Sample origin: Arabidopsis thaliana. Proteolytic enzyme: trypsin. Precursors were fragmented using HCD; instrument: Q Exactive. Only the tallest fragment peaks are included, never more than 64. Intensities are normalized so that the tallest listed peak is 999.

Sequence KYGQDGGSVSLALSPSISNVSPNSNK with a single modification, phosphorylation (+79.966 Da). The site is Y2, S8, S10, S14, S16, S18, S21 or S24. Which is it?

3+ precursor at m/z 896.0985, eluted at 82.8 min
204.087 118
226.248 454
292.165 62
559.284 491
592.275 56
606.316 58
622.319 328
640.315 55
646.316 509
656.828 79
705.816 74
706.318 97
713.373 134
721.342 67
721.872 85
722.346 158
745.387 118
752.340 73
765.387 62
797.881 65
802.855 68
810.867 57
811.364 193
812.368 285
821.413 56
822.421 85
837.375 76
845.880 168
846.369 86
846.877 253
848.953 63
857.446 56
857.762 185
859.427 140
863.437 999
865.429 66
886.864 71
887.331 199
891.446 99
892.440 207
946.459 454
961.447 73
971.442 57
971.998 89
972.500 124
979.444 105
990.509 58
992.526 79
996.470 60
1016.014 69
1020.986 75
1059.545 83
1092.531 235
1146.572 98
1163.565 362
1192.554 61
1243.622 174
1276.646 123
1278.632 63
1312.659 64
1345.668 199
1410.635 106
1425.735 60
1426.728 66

The modification is located at S14, i.e. KYGQDGGSVSLALS(+79.97)PSISNVSPNSNK. The signal assigned to y12++ at 622.319, y11 at 1146.572 and y12 at 1243.622 is compatible with S14 and not with S16. Localization to S14 is in line with b11 at 1092.531, b12 at 1163.565 and b13 at 1276.646; localization to S10 is not. Modification at S14 explains y12++ at 622.319, y9 at 946.459 and y12 at 1243.622; modification at S18 does not.

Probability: 0.99
Identified fragments: y5 (559.284), y6 (646.316), y7 (745.387), y8 (859.427), y9 (946.459), y10 (1059.545), y11 (1146.572), y12 (1243.622), y12++ (622.319), y13 (1410.635), y13++ (705.816), y15++ (797.881), b2 (292.165), b5 (592.275), b7 (706.318), b10 (979.444), b11 (1092.531), b12 (1163.565), b13 (1276.646), b19++ (971.442), b20++ (1020.986), y13-H3PO4 (1312.659), y13-H3PO4++ (656.828), y14-H3PO4 (1425.735), y14-H3PO4++ (713.373), y17-H3PO4++ (848.953), b10-H2O (961.447), b14-H3PO4 (1345.668), b15-H3PO4++ (721.872), b16-H3PO4++ (765.387), b18-H3PO4++ (865.429), b20-H3PO4++ (971.998), parent-H3PO4+++ (863.437), b20-H3PO4++ isotope (972.500), y14-H3PO4 isotope (1426.728)